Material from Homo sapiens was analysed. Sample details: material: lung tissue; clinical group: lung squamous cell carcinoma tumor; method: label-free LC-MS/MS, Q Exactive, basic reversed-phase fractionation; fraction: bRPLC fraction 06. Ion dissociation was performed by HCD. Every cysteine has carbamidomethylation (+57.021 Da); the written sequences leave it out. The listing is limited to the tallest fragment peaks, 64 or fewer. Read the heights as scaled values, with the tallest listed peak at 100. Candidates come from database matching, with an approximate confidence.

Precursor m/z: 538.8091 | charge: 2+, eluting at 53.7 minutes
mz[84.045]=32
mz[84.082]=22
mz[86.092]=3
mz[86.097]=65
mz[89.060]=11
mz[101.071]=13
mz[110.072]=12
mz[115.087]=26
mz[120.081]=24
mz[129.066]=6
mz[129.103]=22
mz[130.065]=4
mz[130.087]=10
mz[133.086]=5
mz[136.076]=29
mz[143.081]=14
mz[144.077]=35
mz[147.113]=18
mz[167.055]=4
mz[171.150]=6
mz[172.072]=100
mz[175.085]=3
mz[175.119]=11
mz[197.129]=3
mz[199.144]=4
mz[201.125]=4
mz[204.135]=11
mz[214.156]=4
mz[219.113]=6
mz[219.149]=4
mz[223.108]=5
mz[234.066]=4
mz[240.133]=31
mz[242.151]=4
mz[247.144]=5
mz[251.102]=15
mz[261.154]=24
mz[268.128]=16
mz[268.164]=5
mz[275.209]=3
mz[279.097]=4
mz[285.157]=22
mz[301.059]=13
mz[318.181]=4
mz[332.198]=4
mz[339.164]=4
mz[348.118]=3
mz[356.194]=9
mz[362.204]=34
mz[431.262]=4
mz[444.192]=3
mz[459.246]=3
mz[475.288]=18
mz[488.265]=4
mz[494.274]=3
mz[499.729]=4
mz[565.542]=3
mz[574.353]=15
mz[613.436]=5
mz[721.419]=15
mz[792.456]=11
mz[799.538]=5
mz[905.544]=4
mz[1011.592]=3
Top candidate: [+43.0058]-QIAFVITGGK, confident
Modified residues: carbamylation on the N-terminus
Elemental formula: C49H81N13O14
Precursor mass error: +1.0 ppm
Cleavages seen: 9 of 9
Neutral mass: 1075.604 Da
Ion assignments: 172.07 (b1), 86.10 (immonium L/I), 144.08 (a1), 362.20 (y4), 84.05 (immonium Q-NH3), 261.15 (y3), 120.08 (immonium F), 84.08 (immonium K-NH3), 129.10 (y1-H2O), 285.16 (b2), 475.29 (y5), 147.11 (y1), 268.13 (b2-NH3), 721.42 (y7), 574.35 (y6), 101.07 (immonium Q), 792.46 (y8), 204.14 (y2), 130.09 (y1-NH3), 356.19 (b3), 219.11 (internal-AF), 247.14 (internal-FV), 318.18 (internal-AFV), 219.15 (internal-FV-CO), 339.16 (b3-NH3), 905.54 (y9), 431.26 (internal-IAFV), 332.20 (internal-IAF)